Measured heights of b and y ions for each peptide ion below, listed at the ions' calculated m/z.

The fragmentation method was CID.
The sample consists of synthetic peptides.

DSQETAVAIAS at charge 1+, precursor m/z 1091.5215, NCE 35
peak 632.252 / 0.03 "b6"; peak 731.321 / 0.15 "b7"; peak 802.358 / 0.34 "b8"
peak 915.442 / 1.00 "b9"; peak 986.479 / 0.98 "b10"

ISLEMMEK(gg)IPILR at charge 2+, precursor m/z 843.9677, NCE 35
peak 288.203 / 0.02 "y2"; peak 401.287 / 0.02 "y3"; peak 443.250 / 0.06 "b4"
peak 498.340 / 1.00 "y4"; peak 557.326 / 0.02 "y8^2"; peak 574.291 / 0.05 "b5"
peak 611.424 / 0.23 "y5"; peak 622.846 / 0.03 "y9^2"; peak 687.368 / 0.06 "y10^2"
peak 705.331 / 0.04 "b6"; peak 743.910 / 0.07 "y11^2"; peak 787.426 / 0.22 "y12^2"
peak 834.374 / 0.06 "b7"; peak 853.562 / 0.15 "y6"; peak 982.604 / 0.17 "y7"
peak 1076.511 / 0.12 "b8"; peak 1113.645 / 0.16 "y8"; peak 1189.596 / 0.53 "b9"
peak 1244.685 / 0.09 "y9"; peak 1286.648 / 0.01 "b10"; peak 1373.728 / 0.02 "y10"
peak 1399.732 / 0.04 "b11"; peak 1512.816 / 0.06 "b12"

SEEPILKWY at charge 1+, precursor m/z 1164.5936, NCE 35
peak 346.124 / 0.01 "b3"; peak 368.160 / 0.03 "y2"; peak 443.177 / 0.01 "b4"
peak 496.255 / 0.12 "y3"; peak 556.261 / 0.10 "b5"; peak 609.340 / 0.09 "y4"
peak 669.345 / 0.46 "b6"; peak 797.440 / 0.08 "b7"; peak 819.476 / 0.29 "y6"
peak 948.519 / 0.10 "y7"; peak 983.520 / 1.00 "b8"

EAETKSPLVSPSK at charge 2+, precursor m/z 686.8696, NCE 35
peak 234.145 / 0.04 "y2"; peak 323.656 / 0.02 "b6^2"; peak 330.130 / 0.04 "b3"
peak 331.198 / 0.25 "y3"; peak 418.230 / 0.54 "y4"; peak 428.724 / 0.01 "b8^2"
peak 431.177 / 0.07 "b4"; peak 471.785 / 0.02 "y9^2"; peak 517.298 / 0.07 "y5"
peak 522.308 / 0.24 "y10^2"; peak 559.272 / 0.08 "b5"; peak 586.830 / 0.13 "y11^2"
peak 613.817 / 0.03 "b12^2"; peak 622.348 / 0.39 "y12^2"; peak 630.382 / 0.03 "y6"
peak 646.304 / 0.14 "b6"; peak 727.435 / 0.58 "y7"; peak 814.467 / 1.00 "y8"
peak 856.441 / 0.03 "b8"; peak 942.562 / 0.25 "y9"; peak 955.509 / 0.26 "b9"
peak 1042.542 / 0.19 "b10"; peak 1043.609 / 0.36 "y10"; peak 1172.652 / 0.03 "y11"
peak 1226.626 / 0.04 "b12"

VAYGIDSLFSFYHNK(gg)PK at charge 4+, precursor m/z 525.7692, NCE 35
peak 171.113 / 0.02 "b2"; peak 334.176 / 0.01 "b3"; peak 369.206 / 0.02 "y5^2"
peak 378.861 / 0.02 "y8^3"; peak 391.198 / 0.02 "b4"; peak 427.884 / 0.31 "y9^3"
peak 450.738 / 0.05 "y6^2"; peak 465.579 / 0.07 "y10^3"; peak 494.589 / 0.10 "y11^3"
peak 504.282 / 0.07 "b5"; peak 567.788 / 0.28 "y8^2"; peak 589.634 / 0.02 "y14^3"
peak 600.346 / 0.01 "y4"; peak 619.309 / 0.05 "b6"; peak 641.322 / 1.00 "y9^2"
peak 643.988 / 0.26 "y15^3"; peak 667.667 / 0.03 "y16^3"; peak 697.864 / 0.06 "y10^2"
peak 706.341 / 0.15 "b7"; peak 741.380 / 0.07 "y11^2"; peak 798.894 / 0.03 "y12^2"
peak 819.425 / 0.07 "b8"

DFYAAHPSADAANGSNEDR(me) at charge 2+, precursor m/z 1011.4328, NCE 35
peak 426.166 / 0.05 "b3"; peak 433.204 / 0.01 "y3"; peak 497.203 / 0.04 "b4"
peak 531.726 / 0.01 "y10^2"; peak 538.228 / 0.01 "b10^2"; peak 568.240 / 0.05 "b5"
peak 610.761 / 0.01 "y12^2"; peak 659.287 / 0.07 "y13^2"; peak 694.797 / 0.01 "b14^2"
peak 705.299 / 0.23 "b6"; peak 727.816 / 0.01 "y14^2"; peak 795.334 / 0.01 "b16^2"
peak 798.854 / 0.05 "y16^2"; peak 859.856 / 0.04 "b17^2"; peak 876.381 / 0.01 "y8"
peak 880.385 / 0.05 "y17^2"; peak 889.384 / 0.05 "b8"; peak 947.418 / 0.50 "y9"
peak 953.919 / 0.23 "y18^2"; peak 1062.445 / 0.09 "y10"; peak 1075.448 / 0.05 "b10"
peak 1133.482 / 0.03 "y11"; peak 1220.514 / 0.02 "y12"; peak 1317.567 / 1.00 "y13"
peak 1454.625 / 0.04 "y14"; peak 1718.704 / 0.01 "b17"; peak 1833.731 / 0.04 "b18"

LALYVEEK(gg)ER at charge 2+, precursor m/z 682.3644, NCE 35
peak 298.213 / 0.17 "b3"; peak 304.162 / 0.09 "y2"; peak 402.696 / 0.02 "y5^2"
peak 452.230 / 0.05 "y6^2"; peak 461.276 / 0.13 "b4"; peak 533.762 / 0.25 "y7^2"
peak 546.299 / 0.25 "y3"; peak 560.344 / 0.18 "b5"; peak 590.304 / 0.79 "y8^2"
peak 595.309 / 0.01 "b9^2"; peak 625.822 / 0.21 "y9^2"; peak 675.342 / 0.22 "y4"
peak 689.387 / 0.02 "b6"; peak 804.385 / 1.00 "y5"; peak 818.429 / 0.07 "b7"
peak 903.453 / 0.87 "y6"; peak 1060.567 / 0.09 "b8"; peak 1066.516 / 0.43 "y7"
peak 1179.600 / 0.09 "y8"; peak 1189.610 / 0.10 "b9"